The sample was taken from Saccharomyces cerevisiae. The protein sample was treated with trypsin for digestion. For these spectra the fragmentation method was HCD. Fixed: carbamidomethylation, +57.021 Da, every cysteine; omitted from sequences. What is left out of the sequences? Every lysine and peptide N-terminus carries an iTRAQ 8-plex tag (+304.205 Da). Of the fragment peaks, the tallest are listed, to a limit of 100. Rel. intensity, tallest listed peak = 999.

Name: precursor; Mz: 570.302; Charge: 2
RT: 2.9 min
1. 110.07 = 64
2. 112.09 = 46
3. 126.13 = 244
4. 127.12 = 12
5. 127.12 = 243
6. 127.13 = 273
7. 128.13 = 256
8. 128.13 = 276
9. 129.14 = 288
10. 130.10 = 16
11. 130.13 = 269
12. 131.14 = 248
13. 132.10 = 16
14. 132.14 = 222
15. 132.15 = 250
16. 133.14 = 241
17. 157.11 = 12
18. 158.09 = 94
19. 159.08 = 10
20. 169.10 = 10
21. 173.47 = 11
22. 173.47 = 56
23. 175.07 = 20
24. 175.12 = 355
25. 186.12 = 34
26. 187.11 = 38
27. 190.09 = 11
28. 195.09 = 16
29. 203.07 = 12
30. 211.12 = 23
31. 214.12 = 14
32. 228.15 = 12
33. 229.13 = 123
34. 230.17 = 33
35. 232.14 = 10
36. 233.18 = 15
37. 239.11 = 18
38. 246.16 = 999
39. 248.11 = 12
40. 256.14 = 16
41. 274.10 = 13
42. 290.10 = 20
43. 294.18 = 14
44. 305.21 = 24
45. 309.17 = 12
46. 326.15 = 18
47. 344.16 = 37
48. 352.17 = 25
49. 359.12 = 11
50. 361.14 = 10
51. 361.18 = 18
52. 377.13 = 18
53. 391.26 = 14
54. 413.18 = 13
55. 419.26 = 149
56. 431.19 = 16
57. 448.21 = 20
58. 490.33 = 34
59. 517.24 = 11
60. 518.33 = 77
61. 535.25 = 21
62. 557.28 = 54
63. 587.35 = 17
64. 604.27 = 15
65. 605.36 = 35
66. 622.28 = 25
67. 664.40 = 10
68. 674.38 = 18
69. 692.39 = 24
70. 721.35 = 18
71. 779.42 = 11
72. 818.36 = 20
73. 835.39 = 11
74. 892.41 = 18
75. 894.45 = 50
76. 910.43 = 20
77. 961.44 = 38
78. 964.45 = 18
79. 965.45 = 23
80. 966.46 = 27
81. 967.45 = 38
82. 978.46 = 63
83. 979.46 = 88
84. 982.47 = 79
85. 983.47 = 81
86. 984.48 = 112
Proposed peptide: NVSSSDAR, 99%
PTMs: only the fixed ones
Elemental formula: C38[13C]7H78N15[15N]O18
Theoretical neutral mass: 1138.5885 Da
Intensity explained: 37%
From protein: ATP synthase subunit delta, mitochondrial (ATP16, Q12165)
Taxon: Saccharomyces cerevisiae
Labelled peaks: Imm-R-NH3 112.09, y1-H2O 157.11, y1-NH3 158.09, y1 175.12, y2-H2O 228.15, y2-NH3 229.13, y2 246.16, internal SDA 274.10, internal SSD 290.10, cleaved tag 305.21, y3-NH3 344.16, y7-H2O^2+ 352.17, internal SSDA 361.14, y3 361.18, internal SSSD 377.13, a1 391.26, b1 419.26, y4-NH3 431.19, y4 448.21, a2 490.33, y5-H2O 517.24, b2 518.33, y5 535.25, b3-H2O 587.35, y6-H2O 604.27, b3 605.36, y6 622.28, a4 664.40, b4-H2O 674.38, b4 692.39, y7 721.35, b5 779.42, b6 894.45